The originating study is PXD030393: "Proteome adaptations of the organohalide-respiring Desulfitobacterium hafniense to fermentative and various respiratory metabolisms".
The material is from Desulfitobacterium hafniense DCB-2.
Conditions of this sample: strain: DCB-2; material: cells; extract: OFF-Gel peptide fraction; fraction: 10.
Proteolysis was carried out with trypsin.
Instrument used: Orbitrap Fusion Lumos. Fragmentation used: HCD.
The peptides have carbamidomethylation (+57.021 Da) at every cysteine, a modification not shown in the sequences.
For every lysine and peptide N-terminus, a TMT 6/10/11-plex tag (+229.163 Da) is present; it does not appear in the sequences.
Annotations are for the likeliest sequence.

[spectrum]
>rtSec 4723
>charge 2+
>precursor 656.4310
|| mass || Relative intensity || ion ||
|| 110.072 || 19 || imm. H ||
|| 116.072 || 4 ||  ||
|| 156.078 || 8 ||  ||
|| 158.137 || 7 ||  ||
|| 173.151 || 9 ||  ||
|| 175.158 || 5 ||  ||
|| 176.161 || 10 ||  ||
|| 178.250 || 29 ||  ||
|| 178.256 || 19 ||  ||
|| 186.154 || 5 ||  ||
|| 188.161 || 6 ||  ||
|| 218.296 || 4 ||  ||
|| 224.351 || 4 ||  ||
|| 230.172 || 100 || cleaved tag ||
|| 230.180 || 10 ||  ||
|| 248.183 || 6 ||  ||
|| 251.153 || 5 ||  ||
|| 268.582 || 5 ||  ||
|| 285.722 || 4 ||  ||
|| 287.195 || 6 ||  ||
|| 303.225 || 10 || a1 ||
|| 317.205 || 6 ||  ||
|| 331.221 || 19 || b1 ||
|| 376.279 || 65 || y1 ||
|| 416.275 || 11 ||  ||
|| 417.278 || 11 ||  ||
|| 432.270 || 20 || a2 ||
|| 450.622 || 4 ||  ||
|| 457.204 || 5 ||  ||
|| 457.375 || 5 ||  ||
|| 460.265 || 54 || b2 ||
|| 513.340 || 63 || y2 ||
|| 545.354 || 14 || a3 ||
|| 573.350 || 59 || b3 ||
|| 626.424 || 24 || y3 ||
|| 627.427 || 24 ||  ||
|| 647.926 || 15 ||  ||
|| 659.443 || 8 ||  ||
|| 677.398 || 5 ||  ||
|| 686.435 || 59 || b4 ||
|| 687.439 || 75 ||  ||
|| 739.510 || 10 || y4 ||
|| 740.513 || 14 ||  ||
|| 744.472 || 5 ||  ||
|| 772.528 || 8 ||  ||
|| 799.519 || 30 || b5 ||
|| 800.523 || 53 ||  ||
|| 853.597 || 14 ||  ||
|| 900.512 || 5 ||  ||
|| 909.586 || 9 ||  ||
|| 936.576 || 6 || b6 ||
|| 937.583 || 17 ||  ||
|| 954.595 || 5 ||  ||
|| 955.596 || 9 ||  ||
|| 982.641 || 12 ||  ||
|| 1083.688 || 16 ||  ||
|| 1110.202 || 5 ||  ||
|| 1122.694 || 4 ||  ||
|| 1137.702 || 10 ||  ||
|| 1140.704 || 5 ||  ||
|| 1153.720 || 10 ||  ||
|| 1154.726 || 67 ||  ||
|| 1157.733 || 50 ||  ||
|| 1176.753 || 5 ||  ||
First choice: TELLLHK
Confidence: 98%
Mods: only the fixed ones
Precursor mass error: +11.2 ppm
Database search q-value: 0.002
Taxon: Desulfitobacterium hafniense
Neutral mass: 1310.847 Da